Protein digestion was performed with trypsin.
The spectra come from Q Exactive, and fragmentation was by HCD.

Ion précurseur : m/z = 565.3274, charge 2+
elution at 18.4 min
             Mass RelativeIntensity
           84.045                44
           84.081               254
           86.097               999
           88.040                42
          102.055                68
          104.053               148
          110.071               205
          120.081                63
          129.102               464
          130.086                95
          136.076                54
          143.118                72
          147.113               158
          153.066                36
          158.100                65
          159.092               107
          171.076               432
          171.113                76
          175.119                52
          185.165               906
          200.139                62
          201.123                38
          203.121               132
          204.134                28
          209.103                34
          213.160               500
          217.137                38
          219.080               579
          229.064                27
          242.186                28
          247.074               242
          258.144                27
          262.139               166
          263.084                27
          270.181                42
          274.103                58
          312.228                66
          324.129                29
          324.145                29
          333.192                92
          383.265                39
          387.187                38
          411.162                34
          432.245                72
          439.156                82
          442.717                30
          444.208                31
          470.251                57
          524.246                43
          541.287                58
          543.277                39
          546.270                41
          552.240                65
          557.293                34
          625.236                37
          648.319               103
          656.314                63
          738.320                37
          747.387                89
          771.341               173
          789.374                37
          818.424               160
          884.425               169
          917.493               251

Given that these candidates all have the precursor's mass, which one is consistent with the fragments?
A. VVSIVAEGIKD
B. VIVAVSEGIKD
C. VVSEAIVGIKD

The peptide is VIVAVSEGIKD (B). Ion types: b and y; matched: 2 for A, 9 for B and 2 for C.

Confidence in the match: firm, 99%
Fragment ions: 262.139 is y2, 432.245 is y4, 648.319 is y6, 747.387 is y7, 818.424 is y8, 917.493 is y9, 213.160 is b2, 312.228 is b3, 383.265 is b4, 543.277 is y5-H2O, 185.165 is a2, 143.118 is internal-VA-CO, 171.113 is internal-VA, 242.186 is internal-IK, 258.144 is internal-AVS, 270.181 is internal-VAV, 274.103 is internal-SEG, 387.187 is internal-AVSE, 84.045 is Imm-E-H2O, 84.081 is Imm-K-NH3, 86.097 is Imm-L/I, 88.040 is Imm-D, 102.055 is Imm-E